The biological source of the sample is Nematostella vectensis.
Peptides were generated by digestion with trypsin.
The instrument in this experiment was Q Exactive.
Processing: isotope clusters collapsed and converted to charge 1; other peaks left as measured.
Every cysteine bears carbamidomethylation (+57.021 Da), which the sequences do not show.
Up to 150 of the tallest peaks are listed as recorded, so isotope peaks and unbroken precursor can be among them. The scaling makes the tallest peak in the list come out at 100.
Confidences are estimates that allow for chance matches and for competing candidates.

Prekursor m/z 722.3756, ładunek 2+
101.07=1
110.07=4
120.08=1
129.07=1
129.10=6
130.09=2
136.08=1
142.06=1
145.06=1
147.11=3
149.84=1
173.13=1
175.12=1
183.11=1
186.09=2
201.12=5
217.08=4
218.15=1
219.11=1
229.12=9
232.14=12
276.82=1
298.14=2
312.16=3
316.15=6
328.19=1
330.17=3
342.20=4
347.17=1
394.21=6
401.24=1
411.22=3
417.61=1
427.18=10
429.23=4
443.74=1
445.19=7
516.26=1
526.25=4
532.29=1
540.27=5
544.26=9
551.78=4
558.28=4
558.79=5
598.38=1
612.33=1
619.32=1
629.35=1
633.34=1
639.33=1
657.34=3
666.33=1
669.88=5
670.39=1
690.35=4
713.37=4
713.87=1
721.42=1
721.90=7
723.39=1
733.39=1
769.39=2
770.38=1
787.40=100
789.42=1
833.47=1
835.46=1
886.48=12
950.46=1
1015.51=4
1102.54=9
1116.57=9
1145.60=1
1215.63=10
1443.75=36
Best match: IDLSEVPGTGKDGR
Match confidence: near certain, 99%
Chemical formula: C60H102N18O23 | Monoisotopic mass: 1442.7365 Da | Mass error: +0.1 ppm | Cleavages seen: 11 of 13 | Protein: Dihydrolipoamide acetyltransferase component of pyruvate dehydrogenase complex (NEMVEDRAFT_v1g90374, A7RQN7) | Stretches of unproven order: I1-D2, G10-K11
Peak annotations: 175.12 y1; 201.12 a2; 217.08 SE internal; 229.12 b2; 232.14 y2; 298.14 DLS-H2O internal; 312.16 LSE-H2O internal; 316.15 DLS internal; 330.17 LSE internal; 342.20 b3; 347.17 y3; 394.21 y8++; 401.24 a4; 411.22 b4-H2O; 429.23 b4; 443.74 y9++; 445.19 DLSE internal; 532.29 y5; 540.27 b5-H2O; 551.78 y11++; 558.28 b5; 629.35 a6; 633.34 y6; 639.33 b6-H2O; 657.34 b6; 690.35 y7; 713.37 prec-H2O++; 713.87 prec-NH3++; 769.39 y8-H2O; 770.38 y8-NH3; 787.40 y8; 886.48 y9; 1015.51 y10; 1102.54 y11; 1215.63 y12; 1443.75 prec